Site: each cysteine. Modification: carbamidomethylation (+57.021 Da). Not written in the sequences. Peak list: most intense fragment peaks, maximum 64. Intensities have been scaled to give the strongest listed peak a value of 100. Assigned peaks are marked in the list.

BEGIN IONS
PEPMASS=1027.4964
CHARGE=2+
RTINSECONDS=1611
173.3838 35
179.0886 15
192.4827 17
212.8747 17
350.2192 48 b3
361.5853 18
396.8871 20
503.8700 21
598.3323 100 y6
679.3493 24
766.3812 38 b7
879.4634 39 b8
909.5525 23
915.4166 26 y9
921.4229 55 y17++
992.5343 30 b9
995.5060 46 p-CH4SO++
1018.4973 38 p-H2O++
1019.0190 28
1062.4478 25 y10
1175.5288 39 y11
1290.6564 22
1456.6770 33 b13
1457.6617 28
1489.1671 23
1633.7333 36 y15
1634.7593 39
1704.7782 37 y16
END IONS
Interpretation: IVHASEEILM[Oxidation]SDDPASAPR
Match confidence: highly likely, 90%
Error: -0.2 ppm; Explained intensity: 64%; Bonds covered: 8 of 18; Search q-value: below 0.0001; Measured neutral mass: 2052.978 Da; Order taken from the database: I1-V2, S5-E7, S11-D13, P14-R19

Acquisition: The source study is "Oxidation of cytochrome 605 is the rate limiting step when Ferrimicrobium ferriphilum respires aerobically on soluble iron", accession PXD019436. The sample was taken from Ferrimicrobium acidiphilum DSM 19497. Recorded for this sample: strain: DSM 19497; material: cells. The protein sample was treated with trypsin for digestion. Instrument and fragmentation method: Orbitrap Fusion, HCD.